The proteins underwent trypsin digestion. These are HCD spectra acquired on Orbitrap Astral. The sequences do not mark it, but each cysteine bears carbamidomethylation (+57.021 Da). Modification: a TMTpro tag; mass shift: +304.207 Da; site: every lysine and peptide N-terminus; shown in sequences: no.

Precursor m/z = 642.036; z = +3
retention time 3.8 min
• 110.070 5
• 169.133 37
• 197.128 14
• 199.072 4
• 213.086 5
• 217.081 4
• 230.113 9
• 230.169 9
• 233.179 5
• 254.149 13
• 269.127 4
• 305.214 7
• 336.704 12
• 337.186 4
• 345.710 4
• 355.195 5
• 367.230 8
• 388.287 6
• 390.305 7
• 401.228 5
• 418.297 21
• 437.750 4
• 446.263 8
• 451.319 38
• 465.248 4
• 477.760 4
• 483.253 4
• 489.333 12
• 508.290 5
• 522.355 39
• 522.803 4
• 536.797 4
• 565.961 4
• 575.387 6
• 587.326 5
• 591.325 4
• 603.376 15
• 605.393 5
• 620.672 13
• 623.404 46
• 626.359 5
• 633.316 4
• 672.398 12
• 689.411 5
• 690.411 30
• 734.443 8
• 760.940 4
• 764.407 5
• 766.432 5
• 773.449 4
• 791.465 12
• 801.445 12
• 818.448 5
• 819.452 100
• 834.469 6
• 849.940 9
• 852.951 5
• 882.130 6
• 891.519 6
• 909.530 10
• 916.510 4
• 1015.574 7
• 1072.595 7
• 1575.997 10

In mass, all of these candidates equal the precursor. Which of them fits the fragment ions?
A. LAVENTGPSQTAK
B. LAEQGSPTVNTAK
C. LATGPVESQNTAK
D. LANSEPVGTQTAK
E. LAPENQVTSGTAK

Chosen: D (LANSEPVGTQTAK). The counts of b and y ions that match are 5 for A, 5 for B, 5 for C, 12 for D and 5 for E.

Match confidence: 0.99
Peak assignments:
| m/z | ion |
|---|---|
| 451.319 | y1 |
| 522.355 | y2 |
| 623.404 | y3 |
| 909.530 | y6 |
| 418.297 | b1 |
| 489.333 | b2 |
| 603.376 | b3 |
| 690.411 | b4 |
| 819.452 | b5 |
| 916.510 | b6 |
| 1015.574 | b7 |
| 1072.595 | b8 |
| 605.393 | y3-H2O |
| 367.230 | y4-H2O++ |
| 891.519 | y6-H2O |
| 446.263 | y6-H2O++ |
| 672.398 | b4-H2O |
| 801.445 | b5-H2O |
| 390.305 | a1 |
| 575.387 | a3 |
| 169.133 | internal PV-CO |
| 197.128 | internal PV |
| 199.072 | internal SE-H2O |
| 217.081 | internal SE |
| 230.113 | internal TQ |
| 254.149 | internal PVG |
| 355.195 | internal PVGT |
| 483.253 | internal PVGTQ |
| 305.214 | intact tag |